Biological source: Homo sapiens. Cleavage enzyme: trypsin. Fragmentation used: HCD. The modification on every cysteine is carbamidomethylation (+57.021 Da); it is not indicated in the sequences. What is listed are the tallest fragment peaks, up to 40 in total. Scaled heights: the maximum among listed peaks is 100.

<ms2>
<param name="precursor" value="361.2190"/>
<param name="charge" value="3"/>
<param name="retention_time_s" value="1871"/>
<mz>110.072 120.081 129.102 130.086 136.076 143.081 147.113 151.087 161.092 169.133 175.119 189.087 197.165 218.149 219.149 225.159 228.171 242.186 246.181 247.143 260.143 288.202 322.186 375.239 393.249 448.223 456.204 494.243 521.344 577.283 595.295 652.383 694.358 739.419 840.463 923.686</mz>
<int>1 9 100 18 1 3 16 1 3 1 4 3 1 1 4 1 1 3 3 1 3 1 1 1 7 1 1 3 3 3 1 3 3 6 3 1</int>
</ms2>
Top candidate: LKTSMKFVK [99%]
Molecular formula: C50H88N12O12S
Monoisotopic mass: 1080.6365 Da
Precursor error: -1.3 ppm
Bonds covered: 7 of 8
From protein: Collectin-10 (COLEC10, Q9Y6Z7)
Precursor neutral mass: 1080.635 Da
Residues whose order the peaks leave open: L1-K2
Peak annotations: 120.081 F immonium, 129.102 y1-H2O, 130.086 y1-NH3, 147.113 y1, 225.159 b2-NH3, 228.171 y2-H2O, 242.186 b2, 246.181 y2, 247.143 y6+++, 375.239 y3-H2O, 393.249 y3, 448.223 internal KTSM, 494.243 internal SMKF, 521.344 y4, 652.383 y5, 739.419 y6, 840.463 y7